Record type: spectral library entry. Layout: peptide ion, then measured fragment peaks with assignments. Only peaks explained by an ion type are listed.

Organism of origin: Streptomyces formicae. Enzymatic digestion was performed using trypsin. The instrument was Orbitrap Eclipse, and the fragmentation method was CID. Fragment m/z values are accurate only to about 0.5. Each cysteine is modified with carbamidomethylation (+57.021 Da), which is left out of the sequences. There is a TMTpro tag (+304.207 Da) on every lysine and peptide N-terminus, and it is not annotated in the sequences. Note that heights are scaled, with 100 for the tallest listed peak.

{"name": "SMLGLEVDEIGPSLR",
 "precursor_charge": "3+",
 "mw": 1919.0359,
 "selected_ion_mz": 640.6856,
 "mz_values": [529.31, 472.30, 725.38, 696.86, 530.32, 517.79, 935.52, 806.46, 614.58, 886.43, 936.53, 575.28, 693.29, 403.78, 523.33, 1034.49, 493.31, 887.39, 771.40],
 "intensity_values": [100, 83, 81, 67, 36, 35, 18, 15, 14, 12, 12, 12, 10, 9, 8, 8, 7, 7, 5],
 "assignment": ["y5", "y4", "b11^2+", "b10^2+", "y5 isotope", "b7^2+", "b6", "b5", "y11^2+", "y8", "b6 isotope", "b8^2+", "b4", "b5^2+", "b2", "b7", "y9^2+", "y8 isotope", "y7"]}
Match probability: 99%

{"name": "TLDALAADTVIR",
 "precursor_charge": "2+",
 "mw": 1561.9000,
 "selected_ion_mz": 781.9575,
 "mz_values": [677.29, 1075.56, 488.29, 929.51, 634.37, 772.89, 1157.61, 1044.46, 1388.76, 705.44, 889.41, 745.51, 818.46, 406.26, 960.54, 930.48, 674.33, 858.50, 489.29, 890.32],
 "intensity_values": [100, 48, 45, 45, 39, 24, 16, 12, 11, 10, 10, 9, 8, 7, 5, 5, 5, 4, 4, 3],
 "assignment": ["a4", "b8", "y4", "y9", "b3", "precursor-H2O^2+", "y11", "y10", "b11", "b4", "b6", "y7", "b5", "b1", "b7", "y9 isotope", "y6", "y8", "y4 isotope", "b6 isotope"]}
Match probability: 99%

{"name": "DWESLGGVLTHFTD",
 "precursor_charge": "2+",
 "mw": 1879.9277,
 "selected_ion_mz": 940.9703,
 "mz_values": [823.88, 874.39, 1261.67, 1362.70, 741.46, 1148.58, 750.37, 1344.67, 1461.63, 519.25, 735.31, 420.23, 620.21, 1049.49, 1363.77, 931.97, 917.49, 733.39, 1146.54, 992.53, 822.39, 1262.69, 501.16, 1462.68, 1149.52, 602.20, 1059.51, 889.42, 1147.53, 1499.70, 1443.65, 1345.77, 606.28, 928.50],
 "intensity_values": [100, 78, 72, 70, 67, 54, 50, 27, 23, 22, 20, 19, 19, 18, 17, 16, 16, 15, 14, 14, 14, 11, 10, 9, 9, 8, 7, 6, 5, 4, 4, 4, 3, 3],
 "assignment": ["b12^2+", "b13^2+", "b9", "b10", "b11-H2O^2+", "b8", "b11^2+", "b10-H2O", "y13", "y4", "b3", "b1", "y5", "b7", "b10 isotope", "precursor-H2O^2+", "b5-H2O", "y6", "y11", "b6", "b4", "b9 isotope", "y4-H2O", "y13 isotope", "b8 isotope", "y5-H2O", "y10", "y8", "y11 isotope", "b11", "y13-H2O", "b10-H2O isotope", "b2", "y9-H2O"]}
Match probability: 99%

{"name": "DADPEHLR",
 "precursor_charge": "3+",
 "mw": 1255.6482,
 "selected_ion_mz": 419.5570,
 "mz_values": [326.19, 606.31, 607.28, 425.30, 651.38, 491.32, 554.20, 288.25, 213.14, 317.16, 485.35, 652.42, 426.29, 832.44],
 "intensity_values": [100, 54, 9, 9, 7, 6, 4, 3, 3, 3, 2, 2, 2, 1],
 "assignment": ["y5^2+", "b3", "b3 isotope", "y3", "y5", "b2", "y4", "y2", "y3^2+", "y5-H2O^2+", "b6^2+", "y5 isotope", "y3 isotope", "b5"]}
Match probability: 99%